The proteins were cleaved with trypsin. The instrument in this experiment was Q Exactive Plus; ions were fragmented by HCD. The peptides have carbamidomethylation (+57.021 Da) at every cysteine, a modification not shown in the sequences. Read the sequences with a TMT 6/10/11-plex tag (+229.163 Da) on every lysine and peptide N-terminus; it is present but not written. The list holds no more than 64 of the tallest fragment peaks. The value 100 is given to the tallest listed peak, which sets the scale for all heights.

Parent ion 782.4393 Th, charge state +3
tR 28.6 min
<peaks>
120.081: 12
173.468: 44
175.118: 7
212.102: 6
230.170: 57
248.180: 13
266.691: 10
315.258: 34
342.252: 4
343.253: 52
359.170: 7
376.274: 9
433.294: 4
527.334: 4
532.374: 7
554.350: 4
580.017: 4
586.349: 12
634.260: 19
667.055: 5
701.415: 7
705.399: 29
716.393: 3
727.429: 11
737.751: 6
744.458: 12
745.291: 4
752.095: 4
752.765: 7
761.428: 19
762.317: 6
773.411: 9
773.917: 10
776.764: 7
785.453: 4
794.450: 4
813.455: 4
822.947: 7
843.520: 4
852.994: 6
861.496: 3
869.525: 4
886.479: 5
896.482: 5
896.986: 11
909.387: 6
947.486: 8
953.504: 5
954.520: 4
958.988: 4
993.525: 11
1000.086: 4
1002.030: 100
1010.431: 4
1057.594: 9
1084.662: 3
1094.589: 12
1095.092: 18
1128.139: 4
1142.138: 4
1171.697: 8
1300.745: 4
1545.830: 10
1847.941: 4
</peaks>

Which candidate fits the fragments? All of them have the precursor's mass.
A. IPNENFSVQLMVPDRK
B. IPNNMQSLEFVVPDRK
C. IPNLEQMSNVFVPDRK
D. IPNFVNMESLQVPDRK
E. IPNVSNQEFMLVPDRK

The answer is D. Counting the matched b and y ions gives 11 for A, 10 for B, 10 for C, 19 for D and 10 for E.

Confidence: almost certain
Ion assignments:
120.08	Imm-F
212.10	internal PN
230.17	cleaved tag
266.69	y2++
315.26	a1
343.25	b1
359.17	internal PNF
376.27	y1
532.37	y2
554.35	b3
586.35	y8++
701.42	b4
716.39	y10++
727.43	y4-NH3
744.46	y4
773.41	y11++
773.92	y11++ M+1
776.76	precursor-NH3+++
822.95	y12++
843.52	y5
896.48	y13++
896.99	y13++ M+1
953.50	y14++
993.53	y15-NH3++
1002.03	y15++
1084.66	y7
1171.70	y8
1300.75	y9
1545.83	y11